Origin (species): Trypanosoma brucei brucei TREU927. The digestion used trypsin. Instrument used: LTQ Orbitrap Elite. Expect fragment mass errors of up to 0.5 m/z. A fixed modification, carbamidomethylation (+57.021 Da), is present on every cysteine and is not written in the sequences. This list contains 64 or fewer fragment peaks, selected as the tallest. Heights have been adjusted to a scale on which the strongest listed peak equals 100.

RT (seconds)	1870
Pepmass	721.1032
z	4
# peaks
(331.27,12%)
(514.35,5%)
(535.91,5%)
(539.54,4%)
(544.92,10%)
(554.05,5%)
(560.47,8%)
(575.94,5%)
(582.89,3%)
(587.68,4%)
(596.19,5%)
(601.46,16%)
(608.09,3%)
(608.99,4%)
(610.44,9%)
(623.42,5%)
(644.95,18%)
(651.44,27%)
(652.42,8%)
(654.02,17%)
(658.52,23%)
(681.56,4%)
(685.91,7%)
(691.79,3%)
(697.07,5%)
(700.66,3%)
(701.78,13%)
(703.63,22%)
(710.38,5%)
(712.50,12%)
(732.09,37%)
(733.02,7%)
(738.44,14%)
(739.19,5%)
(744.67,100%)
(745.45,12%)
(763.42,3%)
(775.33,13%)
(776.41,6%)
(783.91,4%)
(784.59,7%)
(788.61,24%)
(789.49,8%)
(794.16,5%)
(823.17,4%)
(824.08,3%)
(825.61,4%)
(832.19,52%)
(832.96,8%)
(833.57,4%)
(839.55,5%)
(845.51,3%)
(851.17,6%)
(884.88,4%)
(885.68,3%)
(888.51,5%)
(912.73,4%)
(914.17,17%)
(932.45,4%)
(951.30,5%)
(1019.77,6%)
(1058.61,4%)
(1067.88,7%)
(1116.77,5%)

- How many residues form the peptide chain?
  Length: 28 residues.

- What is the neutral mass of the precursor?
  2880.384 Da, i.e. (m/z − 1.00728) × 4.

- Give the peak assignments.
  y3 331.27 | y6 560.47 | y8 775.33 | y11 1058.61 | y13²⁺ 658.52 | y14²⁺ 732.09 | y15²⁺ 788.61 | y16²⁺ 832.19 | y17²⁺ 888.51 | y21³⁺ 712.50 | y22³⁺ 744.67 | y26³⁺ 914.17 | b5 514.35 | b6 651.44 | b8 845.51 | b12²⁺ 610.44 | b13²⁺ 654.02 | b17²⁺ 912.73 | y19-H2O³⁺ or b13-H2O²⁺ 644.95 | b6+i 652.42 | y8+i 776.41

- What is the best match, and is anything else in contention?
  #1 AASHFHPPSSSLSLFTRPADSQGGDVGR: 99%

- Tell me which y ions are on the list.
  y3, y6, y8, y11, y13, y14, y15, y16, y17, y21, y22 and y26.

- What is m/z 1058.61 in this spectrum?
  The peak at m/z 1058.61 is the ion y11, which here means the last 11 residues (PADSQGGDVGR), charge 1+.

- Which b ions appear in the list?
  b5, b6, b8, b12, b13 and b17.

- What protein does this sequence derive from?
  Uncharacterized protein (Tb10.61.0460, Q387T1), residues 161 to 188.